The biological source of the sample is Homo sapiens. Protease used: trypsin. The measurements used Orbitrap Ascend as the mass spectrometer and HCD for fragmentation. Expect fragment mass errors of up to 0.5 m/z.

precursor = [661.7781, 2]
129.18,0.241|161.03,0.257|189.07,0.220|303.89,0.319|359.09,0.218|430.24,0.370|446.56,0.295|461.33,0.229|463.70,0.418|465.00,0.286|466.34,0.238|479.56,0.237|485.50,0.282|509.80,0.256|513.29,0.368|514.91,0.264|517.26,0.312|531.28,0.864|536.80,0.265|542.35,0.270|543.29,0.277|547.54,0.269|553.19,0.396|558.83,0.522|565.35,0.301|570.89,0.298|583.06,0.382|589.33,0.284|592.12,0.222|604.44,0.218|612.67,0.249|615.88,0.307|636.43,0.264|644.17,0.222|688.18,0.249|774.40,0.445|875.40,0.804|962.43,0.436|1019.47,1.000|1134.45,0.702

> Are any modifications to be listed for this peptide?
Yes, modified as follows: a heavy SILAC label on R13.

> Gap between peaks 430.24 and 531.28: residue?
The spacing of 101.04 matches threonine (T), whose residue mass is 101.05.

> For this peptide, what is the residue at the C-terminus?
Arginine, R.

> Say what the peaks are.
- y10, 1019.47
- y5, 531.28
- y8, 875.40
- y11, 1134.45
- y7, 774.40
- y9, 962.43
- y4, 430.24
- y5-H2O, 513.29
- a2, 161.03
- b2, 189.07
- y3, 359.09

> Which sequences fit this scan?
1. GMDGSTNETASSR(+10.01) | 99%

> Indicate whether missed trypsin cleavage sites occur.
No missed sites.

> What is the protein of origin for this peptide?
RRP15-like protein (RRP15, Q9Y3B9), residues 216 to 228.